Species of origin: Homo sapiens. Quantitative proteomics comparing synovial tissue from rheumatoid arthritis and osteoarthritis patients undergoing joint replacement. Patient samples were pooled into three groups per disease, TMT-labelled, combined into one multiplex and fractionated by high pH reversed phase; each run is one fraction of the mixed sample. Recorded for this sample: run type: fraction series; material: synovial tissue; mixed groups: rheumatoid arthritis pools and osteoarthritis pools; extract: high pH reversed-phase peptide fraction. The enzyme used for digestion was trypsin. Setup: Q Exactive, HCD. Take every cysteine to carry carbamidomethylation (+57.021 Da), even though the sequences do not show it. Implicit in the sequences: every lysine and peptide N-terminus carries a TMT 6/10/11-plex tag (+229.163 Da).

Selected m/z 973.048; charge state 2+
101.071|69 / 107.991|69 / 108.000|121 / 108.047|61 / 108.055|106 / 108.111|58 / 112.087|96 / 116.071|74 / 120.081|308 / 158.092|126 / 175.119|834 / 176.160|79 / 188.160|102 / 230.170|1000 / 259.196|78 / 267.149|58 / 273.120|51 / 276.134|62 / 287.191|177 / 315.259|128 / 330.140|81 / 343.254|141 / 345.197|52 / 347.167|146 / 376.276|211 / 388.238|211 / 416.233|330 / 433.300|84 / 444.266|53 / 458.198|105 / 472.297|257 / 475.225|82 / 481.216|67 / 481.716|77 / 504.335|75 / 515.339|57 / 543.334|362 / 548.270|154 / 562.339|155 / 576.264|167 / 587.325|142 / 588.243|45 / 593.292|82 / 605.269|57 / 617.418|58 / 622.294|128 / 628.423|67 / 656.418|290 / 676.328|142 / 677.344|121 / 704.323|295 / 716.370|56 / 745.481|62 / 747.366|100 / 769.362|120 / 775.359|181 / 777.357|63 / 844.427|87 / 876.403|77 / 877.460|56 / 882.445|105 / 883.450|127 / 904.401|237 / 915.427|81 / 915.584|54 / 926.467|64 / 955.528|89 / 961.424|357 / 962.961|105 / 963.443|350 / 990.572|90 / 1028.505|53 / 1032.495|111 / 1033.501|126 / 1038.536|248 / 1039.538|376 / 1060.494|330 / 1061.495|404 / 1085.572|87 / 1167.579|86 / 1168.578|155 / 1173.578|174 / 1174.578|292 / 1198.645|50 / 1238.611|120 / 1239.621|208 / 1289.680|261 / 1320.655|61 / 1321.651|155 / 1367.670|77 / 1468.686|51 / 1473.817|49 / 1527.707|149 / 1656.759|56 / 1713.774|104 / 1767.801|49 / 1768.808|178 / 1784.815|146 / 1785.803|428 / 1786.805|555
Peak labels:
y1: 376.276
y2: 433.300
y3: 562.339
y7: 990.572
y10: 1289.680
b1: 343.254
b2: 472.297
b3: 543.334
b4: 656.418
b7: 955.528
a1: 315.259
a3: 515.339
a4: 628.423
intact tag: 230.170
Likeliest peptide: IEALPSDISIDEGK
Reliability: 90%
Alternative assignments: none found
Formula: C80[13C]8H147N17[15N]2O29; Monoisotopic mass: 1944.0821 Da; Explained intensity: 21%; From protein: Titin (TTN, Q8WZ42); Species: Homo sapiens; Measured neutral mass: 1944.081 Da; Stretches of unproven order: P5-D7, I8-D11
Further peaks fit a co-eluting peptide: GECQAEGVLFFQGDR (2+, m/z 971.47): y1 175.119, y3 347.167, b2 416.233, y4 475.225, b3 576.264, y5 622.294, b4 704.323, y6 769.362, b5 775.359, y7 882.445, b6 904.401, b7 961.424, y9 1038.536, b8 1060.494, y10 1167.579, b9 1173.578, y11 1238.611